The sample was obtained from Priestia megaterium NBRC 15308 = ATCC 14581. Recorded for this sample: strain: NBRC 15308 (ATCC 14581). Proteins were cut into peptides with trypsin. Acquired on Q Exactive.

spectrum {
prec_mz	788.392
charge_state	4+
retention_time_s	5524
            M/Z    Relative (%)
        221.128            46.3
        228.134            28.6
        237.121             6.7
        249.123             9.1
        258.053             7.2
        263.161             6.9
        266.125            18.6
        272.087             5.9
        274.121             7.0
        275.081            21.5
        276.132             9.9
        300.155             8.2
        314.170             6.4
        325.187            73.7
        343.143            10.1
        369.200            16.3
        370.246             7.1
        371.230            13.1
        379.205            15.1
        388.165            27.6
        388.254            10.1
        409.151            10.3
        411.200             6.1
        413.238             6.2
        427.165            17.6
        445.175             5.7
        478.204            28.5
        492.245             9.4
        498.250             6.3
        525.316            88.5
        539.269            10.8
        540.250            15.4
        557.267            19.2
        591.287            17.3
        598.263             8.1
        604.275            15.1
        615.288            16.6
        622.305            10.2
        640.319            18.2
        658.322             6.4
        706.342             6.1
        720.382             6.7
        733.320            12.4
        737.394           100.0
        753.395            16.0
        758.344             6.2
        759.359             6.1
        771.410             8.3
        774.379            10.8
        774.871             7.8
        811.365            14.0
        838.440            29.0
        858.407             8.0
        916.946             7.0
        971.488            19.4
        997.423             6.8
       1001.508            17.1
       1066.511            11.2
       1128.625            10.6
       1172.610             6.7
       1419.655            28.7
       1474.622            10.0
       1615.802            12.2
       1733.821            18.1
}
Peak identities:
* 388.254 = y3
* 525.316 = y4
* 263.161 = y4 2+
* 737.394 = y6
* 369.200 = y6 2+
* 838.440 = y7
* 1001.508 = y8
* 1419.655 = y12
* 774.379 = y13 2+
* 1733.821 = y15
* 916.946 = y16 2+
* 1066.511 = y19 2+
* 249.123 = b2
* 370.246 = y3-H2O
* 371.230 = y3-NH3
* 492.245 = y8-H2O 2+
* 557.267 = y9-NH3 2+
* 858.407 = y15-H2O 2+
* 221.128 = a2
* 228.134 = internal-VQ
* 266.125 = internal-HQ
* 300.155 = internal-AEV
* 314.170 = internal-LAE
* 325.187 = internal-PVQ
* 413.238 = internal-LAEV
* 478.204 = internal-PDHQ
* 591.287 = internal-PDHQI
* 658.322 = internal-PVQMTT
ID: FTPVQMTTLAEVVGEKGTMEYTPDHQIK (0.90)
Bonds covered: 11 of 27
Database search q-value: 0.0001
Precursor neutral mass: 3149.539 Da
Order not fixed by the main ion series: F1-T2, P3-L9, A10-V12, G14-E15, G17-E20, P23-D24, Q26-K28